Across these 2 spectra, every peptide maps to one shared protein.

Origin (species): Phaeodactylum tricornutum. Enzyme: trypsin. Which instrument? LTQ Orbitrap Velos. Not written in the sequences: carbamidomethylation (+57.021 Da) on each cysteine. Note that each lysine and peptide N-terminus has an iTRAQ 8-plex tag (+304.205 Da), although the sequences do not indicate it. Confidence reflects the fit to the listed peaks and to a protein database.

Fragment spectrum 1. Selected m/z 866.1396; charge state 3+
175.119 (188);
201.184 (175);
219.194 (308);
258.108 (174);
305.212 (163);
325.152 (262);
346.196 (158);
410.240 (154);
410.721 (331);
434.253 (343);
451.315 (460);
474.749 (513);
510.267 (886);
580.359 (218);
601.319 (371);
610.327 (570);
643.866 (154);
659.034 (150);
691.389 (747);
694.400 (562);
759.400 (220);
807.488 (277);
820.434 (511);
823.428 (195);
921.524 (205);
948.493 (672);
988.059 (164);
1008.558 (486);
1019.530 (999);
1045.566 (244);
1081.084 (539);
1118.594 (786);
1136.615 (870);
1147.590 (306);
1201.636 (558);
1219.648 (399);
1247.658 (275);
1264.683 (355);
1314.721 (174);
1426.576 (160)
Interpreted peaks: EQ internal (258.108), intact tag (305.212), b1 (434.253), y1 (451.315), y2 (580.359), b4 (691.389), y3 (694.400), y4 (807.488), b5 (820.434), y5 (921.524), b6 (948.493), y6 (1008.558), b7 (1019.530), b8 (1118.594), y8 (1136.615), b9-H2O (1201.636), b9 (1219.648), y9-NH3 (1247.658), y9 (1264.683), b10-H2O (1314.721)
Peptide: ETGVEQAVTIQGASNLNEK - 99%

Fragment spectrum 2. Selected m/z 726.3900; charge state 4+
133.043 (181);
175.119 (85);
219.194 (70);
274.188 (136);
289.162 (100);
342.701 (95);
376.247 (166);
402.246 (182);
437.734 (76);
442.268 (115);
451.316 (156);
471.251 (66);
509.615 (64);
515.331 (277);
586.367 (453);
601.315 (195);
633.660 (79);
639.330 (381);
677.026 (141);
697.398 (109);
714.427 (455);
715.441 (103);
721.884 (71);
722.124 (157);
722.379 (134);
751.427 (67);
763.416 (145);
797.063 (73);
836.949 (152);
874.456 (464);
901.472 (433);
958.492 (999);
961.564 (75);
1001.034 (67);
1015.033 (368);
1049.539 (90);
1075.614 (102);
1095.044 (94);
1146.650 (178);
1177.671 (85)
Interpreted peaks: imm. C(cam) (133.043), y1 (175.119), y2 (289.162), b3 2+ (342.701), y3 (402.246), y7 2+ (437.734), b1 (442.268), b5 2+ (471.251), y4 (515.331), y5 (586.367), b12 3+ (601.315), b13 3+ (639.330), b14 3+ (677.026), y6-NH3 (697.398), y6 (714.427), precursor-H2O 4+ (721.884), precursor-NH3 4+ (722.124), precursor-NH3 4+ iso1 (722.379), b10 2+ (763.416), b11 2+ (836.949), y7 (874.456), b12 2+ (901.472), b13 2+ (958.492), b14 2+ (1015.033), b15 2+ (1095.044)
Peptide: HIEQELTRDVFENLCQALINR - 90%

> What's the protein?
Chaperone protein dnaK (dnaK, A0T0H7).

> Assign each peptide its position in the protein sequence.
HIEQELTRDVFENLCQALINR (290-310), ETGVEQAVTIQGASNLNEK (487-505).

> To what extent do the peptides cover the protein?
Coverage = 40/613 residues = 7%.